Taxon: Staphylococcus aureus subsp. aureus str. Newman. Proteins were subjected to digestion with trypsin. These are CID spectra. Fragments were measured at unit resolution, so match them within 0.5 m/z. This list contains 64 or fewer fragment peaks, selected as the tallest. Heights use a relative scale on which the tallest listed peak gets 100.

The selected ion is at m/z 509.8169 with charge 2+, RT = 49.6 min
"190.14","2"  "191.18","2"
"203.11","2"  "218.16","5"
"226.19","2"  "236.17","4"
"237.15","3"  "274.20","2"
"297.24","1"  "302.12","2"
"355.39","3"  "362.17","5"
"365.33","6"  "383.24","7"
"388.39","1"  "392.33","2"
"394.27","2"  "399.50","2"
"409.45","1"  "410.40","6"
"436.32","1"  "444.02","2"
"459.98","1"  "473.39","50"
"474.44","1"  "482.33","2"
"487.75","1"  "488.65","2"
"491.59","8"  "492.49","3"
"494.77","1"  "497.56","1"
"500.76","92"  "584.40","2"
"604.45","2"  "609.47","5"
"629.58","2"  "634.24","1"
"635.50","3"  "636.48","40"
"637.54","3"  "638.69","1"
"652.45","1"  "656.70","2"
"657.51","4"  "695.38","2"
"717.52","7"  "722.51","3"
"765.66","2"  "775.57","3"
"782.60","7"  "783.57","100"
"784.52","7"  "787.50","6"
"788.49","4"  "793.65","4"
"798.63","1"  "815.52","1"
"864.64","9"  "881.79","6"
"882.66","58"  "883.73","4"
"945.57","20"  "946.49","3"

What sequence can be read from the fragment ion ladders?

Since the precursor at m/z 509.8169 has charge 2+, its neutral mass is 1017.619 Da.

y ladder as read from the C-terminus, with water plus a proton (19.018) as the base:
y? 226.19: +207.17 = residues left unassigned
y? 410.40: +184.21 = perhaps A + L/I, or P + S (order unknown)
y? 636.48: +226.08 = perhaps E + P, or L/I + L/I (order unknown)
y? 783.57: +147.09 = F
y? 882.66: +99.09 = V
Spacing between the final y ion and MH+: 135.97 = residues left unassigned

Start at 1.007 (a proton) and follow the b series from the N-terminus:
b? 236.17: +235.16 = residues left unassigned
b? 609.47: +373.30 = residues left unassigned
b? 722.51: +113.04 = L/I
b? 793.65: +71.14 = A
b? 864.64: +70.99 = A
MH+ minus water minus the last b ion: 135.98 = residues left unassigned

Reading, N- to C-terminus: {135.97}VF{226.08}LAA{135.98} (unresolved stretches are given as masses). Mass does not tell L from I, so L stands for either.

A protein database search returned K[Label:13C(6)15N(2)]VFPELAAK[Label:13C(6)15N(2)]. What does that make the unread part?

135.97 Da is K[Label:13C(6)15N(2)], whose residues add up to 136.109.
226.08 Da is PE, whose residues add up to 226.095.
135.98 Da is K[Label:13C(6)15N(2)], whose residues add up to 136.109.
The whole peptide comes to 1017.619 Da, against 1017.619 measured.

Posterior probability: 99%
Identified fragments: y2 (226.19), b2 (236.17), a3 (355.39), b3-H2O (365.33), y4 (410.40), parent-H2O++ (500.76), b5 (609.47), y6 (636.48), y6 isotope (637.54), b6 (722.51), b7-H2O (775.57), y7 (783.57), y7 isotope (784.52), b7 (793.65), b8 (864.64), y8 (882.66), y8 isotope (883.73)